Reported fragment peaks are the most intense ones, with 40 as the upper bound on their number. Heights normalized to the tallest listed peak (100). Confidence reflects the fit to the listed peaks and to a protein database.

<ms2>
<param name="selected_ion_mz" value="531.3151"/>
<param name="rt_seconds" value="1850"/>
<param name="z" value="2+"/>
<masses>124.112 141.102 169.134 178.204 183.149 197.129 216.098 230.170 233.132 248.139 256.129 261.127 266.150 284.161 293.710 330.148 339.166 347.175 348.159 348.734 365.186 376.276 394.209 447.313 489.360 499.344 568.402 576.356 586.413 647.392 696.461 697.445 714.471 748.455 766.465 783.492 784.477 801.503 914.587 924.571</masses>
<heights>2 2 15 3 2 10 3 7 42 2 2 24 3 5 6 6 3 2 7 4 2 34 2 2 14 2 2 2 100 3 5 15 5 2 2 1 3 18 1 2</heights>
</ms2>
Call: M[Oxidation]LSQPLK[TMT6plex], 0.99
Monoisotopic mass: 1060.6154 Da
Precursor error: +0.3 ppm
Share of listed intensity explained: 83%
Backbone bonds with an ion: 6 of 6
Observed mass: 1060.616 Da
Explained peaks:
197.129  b2-CH4SO
216.098  int SQ
230.170  cleaved tag
233.132  a2
261.127  b2
284.161  b3-CH4SO
330.148  b3-H2O
348.159  b3
376.276  y1
489.360  y2
568.402  y3-H2O
586.413  y3
696.461  y4-H2O
697.445  y4-NH3
714.471  y4
783.492  y5-H2O
784.477  y5-NH3
801.503  y5
914.587  y6

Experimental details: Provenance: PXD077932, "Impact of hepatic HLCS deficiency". Sampled organism(s): Mus musculus. Sample conditions: run type: fraction series; material: liver; genotype: Hlcs floxed; time: 24 h fasted; tmt mix: eGFP-injected control and iCre-injected Hlcs liver knockout; fraction: 18. Proteolysis was carried out with trypsin. Instrument: Orbitrap Fusion Lumos; fragmentation: HCD.